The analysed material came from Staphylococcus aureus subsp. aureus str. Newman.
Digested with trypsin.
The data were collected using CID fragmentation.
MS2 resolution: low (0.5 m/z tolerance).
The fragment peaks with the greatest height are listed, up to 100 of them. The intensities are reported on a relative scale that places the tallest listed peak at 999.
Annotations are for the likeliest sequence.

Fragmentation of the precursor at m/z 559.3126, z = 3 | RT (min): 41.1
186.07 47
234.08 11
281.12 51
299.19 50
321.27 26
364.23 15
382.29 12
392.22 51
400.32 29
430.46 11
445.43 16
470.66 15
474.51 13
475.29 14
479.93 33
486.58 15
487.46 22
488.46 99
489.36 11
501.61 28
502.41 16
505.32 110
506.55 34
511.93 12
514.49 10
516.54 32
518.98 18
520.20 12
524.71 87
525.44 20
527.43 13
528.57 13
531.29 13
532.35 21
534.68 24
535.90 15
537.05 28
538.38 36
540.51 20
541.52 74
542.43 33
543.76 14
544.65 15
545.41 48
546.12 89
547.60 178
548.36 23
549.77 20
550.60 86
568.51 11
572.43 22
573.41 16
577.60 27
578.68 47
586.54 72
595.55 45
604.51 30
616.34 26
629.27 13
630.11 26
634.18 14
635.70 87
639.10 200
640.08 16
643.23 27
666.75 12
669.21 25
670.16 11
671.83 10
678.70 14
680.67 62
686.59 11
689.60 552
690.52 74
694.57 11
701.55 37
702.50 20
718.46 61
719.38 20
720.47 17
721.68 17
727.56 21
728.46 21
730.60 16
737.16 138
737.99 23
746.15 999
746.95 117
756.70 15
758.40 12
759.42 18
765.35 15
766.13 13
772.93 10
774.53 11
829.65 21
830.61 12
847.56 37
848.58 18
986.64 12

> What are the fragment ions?
321.27 y3 +SSK, 392.22 y4 +A, 505.32 y5 +L, 604.51 y6 +V, 718.46 y7 +N, 847.56 y8 +E, 488.46 y9^2+ +K, 546.12 y10^2+ +D, 595.55 y11^2+ +V, 639.10 y12^2+ +S, 689.60 y13^2+ +T, 746.15 y14^2+ +L, 186.07 b2 +GK, 299.19 b3 +L, 400.32 b4 +T, 737.16 y14-18^2+, 719.38 y7 13C, 848.58 y8 13C

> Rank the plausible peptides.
{"GKLTSVDKENVLASSK": "near certain, 99%"}

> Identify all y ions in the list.
y3, y4, y5, y6, y7, y8, y9, y10, y11, y12, y13 and y14.

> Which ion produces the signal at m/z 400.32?
mz=400.32; ion=b4; description=the first 4 residues (GKLT), charge 1+